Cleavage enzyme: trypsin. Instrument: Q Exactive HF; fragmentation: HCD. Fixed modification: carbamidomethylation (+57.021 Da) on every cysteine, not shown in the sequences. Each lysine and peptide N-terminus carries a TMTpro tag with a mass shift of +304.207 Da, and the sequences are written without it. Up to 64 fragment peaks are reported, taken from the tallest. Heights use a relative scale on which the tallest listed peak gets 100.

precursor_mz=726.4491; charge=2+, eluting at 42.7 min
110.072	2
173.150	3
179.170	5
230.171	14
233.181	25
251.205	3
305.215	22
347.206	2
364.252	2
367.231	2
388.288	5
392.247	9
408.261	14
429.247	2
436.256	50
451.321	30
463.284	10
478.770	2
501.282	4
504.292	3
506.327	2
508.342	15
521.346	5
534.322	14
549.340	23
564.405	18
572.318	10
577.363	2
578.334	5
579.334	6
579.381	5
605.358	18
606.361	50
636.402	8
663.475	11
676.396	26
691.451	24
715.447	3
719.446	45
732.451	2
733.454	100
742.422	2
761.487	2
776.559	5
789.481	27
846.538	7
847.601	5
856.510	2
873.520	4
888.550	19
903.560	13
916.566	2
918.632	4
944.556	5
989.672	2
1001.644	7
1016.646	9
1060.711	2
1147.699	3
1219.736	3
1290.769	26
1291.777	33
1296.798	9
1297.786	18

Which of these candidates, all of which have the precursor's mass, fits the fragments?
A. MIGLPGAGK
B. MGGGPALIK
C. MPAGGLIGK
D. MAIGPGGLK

It is A, MIGLPGAGK. b and y ions with a match: 15 for A, 4 for B, 5 for C and 4 for D.

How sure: 99%
Ion assignments:
m/z 305.215: cleaved tag
m/z 367.231: y5++
m/z 408.261: a1
m/z 436.256: b1
m/z 451.321: y1
m/z 508.342: y2
m/z 521.346: a2
m/z 549.340: b2
m/z 579.381: y3
m/z 606.361: b3
m/z 636.402: y4
m/z 691.451: a4
m/z 719.446: b4
m/z 733.454: y5
m/z 846.538: y6
m/z 873.520: b6
m/z 903.560: y7
m/z 916.566: a7
m/z 944.556: b7
m/z 1016.646: y8